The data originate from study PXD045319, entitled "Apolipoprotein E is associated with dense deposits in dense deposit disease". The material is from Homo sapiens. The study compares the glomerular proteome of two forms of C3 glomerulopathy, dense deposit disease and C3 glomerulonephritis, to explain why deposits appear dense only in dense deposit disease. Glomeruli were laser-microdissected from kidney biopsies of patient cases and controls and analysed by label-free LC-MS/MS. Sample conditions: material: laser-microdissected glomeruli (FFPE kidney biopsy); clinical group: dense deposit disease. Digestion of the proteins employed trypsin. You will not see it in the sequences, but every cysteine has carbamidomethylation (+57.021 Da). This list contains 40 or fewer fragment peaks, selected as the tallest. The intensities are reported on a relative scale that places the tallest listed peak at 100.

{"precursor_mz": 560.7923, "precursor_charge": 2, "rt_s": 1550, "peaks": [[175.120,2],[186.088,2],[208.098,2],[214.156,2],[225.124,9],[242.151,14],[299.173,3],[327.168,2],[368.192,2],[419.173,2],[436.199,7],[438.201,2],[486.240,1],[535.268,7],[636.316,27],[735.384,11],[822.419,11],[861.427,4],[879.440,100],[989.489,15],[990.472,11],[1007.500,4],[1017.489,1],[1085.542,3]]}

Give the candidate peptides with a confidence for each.
- LQGSVTVTCR (prob. 99%)

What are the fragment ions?
175.120 = y1, 436.199 = y3, 535.268 = y4, 636.316 = y5, 735.384 = y6, 822.419 = y7, 879.440 = y8, 1007.500 = y9, 242.151 = b2, 299.173 = b3, 419.173 = y3-NH3, 861.427 = y8-H2O, 989.489 = y9-H2O, 990.472 = y9-NH3, 225.124 = b2-NH3, 214.156 = a2, 186.088 = internal-QG

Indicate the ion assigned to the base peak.
The signal at m/z 879.440 corresponds to y8, namely the last 8 residues (GSVTVTCR), charge 1+.

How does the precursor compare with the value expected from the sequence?
The m/z calculates to 560.7926, so the error is -0.5 ppm.